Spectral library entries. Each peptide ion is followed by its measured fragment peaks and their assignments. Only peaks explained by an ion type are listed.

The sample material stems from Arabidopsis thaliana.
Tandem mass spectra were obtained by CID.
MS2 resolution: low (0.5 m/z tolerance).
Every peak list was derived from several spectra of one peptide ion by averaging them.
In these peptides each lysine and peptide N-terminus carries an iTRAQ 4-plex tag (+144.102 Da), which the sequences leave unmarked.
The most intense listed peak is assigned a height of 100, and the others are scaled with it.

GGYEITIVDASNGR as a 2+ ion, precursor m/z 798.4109
(394.32,13%) = a3
(551.29,75%) = b4
(619.31,36%) = y6
(636.39,8%) = a5
(664.36,53%) = b5
(665.38,14%) = b5 13C
(747.42,35%) = b6-H2O
(748.43,11%) = b6-H2O 13C
(765.50,28%) = b6
(860.51,33%) = b7-H2O
(861.49,12%) = b7-H2O 13C
(878.48,20%) = b7
(879.50,9%) = b7 13C
(914.55,3%) = y9-H2O
(932.49,100%) = y9
(933.51,39%) = y9 13C
(977.53,21%) = b8
(978.56,8%) = b8 13C
(1045.54,53%) = y10
(1046.54,20%) = y10 13C
(1092.57,52%) = b9
(1093.57,23%) = b9 13C
(1156.63,2%) = y11-H2O
(1174.60,22%) = y11
(1175.62,12%) = y11 13C
(1394.72,6%) = y13
(1395.75,5%) = y13 13C
How sure: almost certain, 99%

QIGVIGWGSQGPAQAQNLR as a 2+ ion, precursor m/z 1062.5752
(542.30,51%) = b4
(655.43,42%) = b5
(870.54,23%) = a7
(897.46,21%) = y8
(898.52,36%) = b7
(954.48,55%) = y9
(1082.56,13%) = y10
(1083.51,8%) = y10 13C
(1152.65,13%) = b10-H2O
(1153.64,8%) = b10-H2O 13C
(1169.61,22%) = y11
(1170.60,41%) = b10
(1171.65,16%) = b10 13C
(1209.59,9%) = b11-H2O or y12-NH3
(1226.59,73%) = y12
(1395.71,9%) = b13
(1396.68,8%) = b13 13C
(1412.69,28%) = y13
(1413.70,19%) = y13 13C
(1469.68,100%) = y14
(1470.69,78%) = y14 13C
(1523.77,12%) = b14
(1524.80,8%) = b14 13C
(1582.77,42%) = y15
(1583.83,37%) = y15 13C
(1738.92,16%) = y17
(1739.91,15%) = y17 13C
(1852.07,8%) = y18
(1852.97,11%) = y18 13C
(1950.06,8%) = b18
How sure: almost certain, 99%

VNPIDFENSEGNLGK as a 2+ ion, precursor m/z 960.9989
(348.25,13%) = y2
(358.27,12%) = b2
(568.35,11%) = b4
(632.40,22%) = y5
(683.43,85%) = b5
(684.37,20%) = b5 13C
(761.59,7%) = y6
(782.61,12%) = y13²⁺
(830.56,26%) = b6
(848.57,14%) = y7
(952.22,41%) = precursor-H2O²⁺
(952.96,8%) = precursor-NH3²⁺
(1073.50,11%) = b8 or y9-H2O
(1091.56,23%) = y9
(1092.63,10%) = y9 13C
(1221.64,12%) = y10-NH3
(1238.65,100%) = y10
(1239.61,49%) = y10 13C
(1289.70,9%) = b10
(1336.62,7%) = y11-NH3
(1353.63,27%) = y11
(1354.71,16%) = y11 13C
(1546.72,7%) = y13-NH3
(1563.78,36%) = y13
(1564.77,28%) = y13 13C
(1573.78,10%) = b13
(1677.86,12%) = y14
(1678.89,16%) = y14 13C
How sure: almost certain, 99%

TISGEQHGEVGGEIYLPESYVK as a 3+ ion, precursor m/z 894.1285
(542.37,9%) = b9²⁺
(592.02,16%) = b10²⁺
(620.34,5%) = b11²⁺
(632.40,5%) = b5
(640.42,5%) = y4
(649.00,6%) = b12²⁺
(713.56,65%) = b13²⁺
(770.10,87%) = b14²⁺
(842.59,5%) = b15-H2O²⁺
(851.67,100%) = b15²⁺
(866.54,92%) = y6
(867.56,41%) = y6 13C
(908.25,23%) = b16²⁺
(979.56,16%) = y7
(980.62,8%) = y7 13C
(1142.64,23%) = y8
(1143.64,15%) = y8 13C
(1182.71,6%) = b10
(1255.80,8%) = y9
(1256.76,5%) = y9 13C
(1498.74,4%) = y12
(1499.89,3%) = y12 13C
How sure: almost certain, 99%